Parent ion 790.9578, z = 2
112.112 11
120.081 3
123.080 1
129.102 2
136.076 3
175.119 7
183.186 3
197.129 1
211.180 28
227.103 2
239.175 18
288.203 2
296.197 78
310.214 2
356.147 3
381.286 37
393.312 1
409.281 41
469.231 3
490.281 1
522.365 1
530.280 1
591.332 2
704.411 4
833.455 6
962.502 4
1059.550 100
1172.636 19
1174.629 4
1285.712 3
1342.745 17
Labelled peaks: [(175.119, "y1"), (211.180, "a2"), (227.103, "internal-PE"), (239.175, "b2"), (288.203, "y2"), (296.197, "b3"), (356.147, "internal-PEE"), (381.286, "a4"), (409.281, "b4"), (469.231, "internal-LPEE"), (490.281, "y4"), (522.365, "b5"), (530.280, "y9++"), (591.332, "y5"), (704.411, "y6"), (833.455, "y7"), (962.502, "y8"), (1059.550, "y9"), (1172.636, "y10"), (1285.712, "y11"), (1342.745, "y12")]
First choice: (+26)-VLGLLPEEITAMLR (prob. 0.85)
PTMs: an acetaldehyde adduct on the N-terminus; Calculated mass: 1579.9008 Da; Precursor error: +0.2 ppm; Bonds covered: 11 of 13; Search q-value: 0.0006; Protein: Myosin-14 (Myh14, Q6URW6); Position in protein: 358-371; Species: Mus musculus; Measured neutral mass: 1579.901 Da; Stretches of unproven order: V1-L2, A11-M12

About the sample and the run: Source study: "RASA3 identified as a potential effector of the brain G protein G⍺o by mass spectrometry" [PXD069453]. The sample comes from Mus musculus. Experimental condition: material: whole brain lysate immunoprecipitate; treatment: anti-Gαo IP, GTPγS; dose: 100 µM nucleotide; extract: gel plug in-gel tryptic digest. Proteolytic enzyme: trypsin. The peptides were measured on Q Exactive Plus.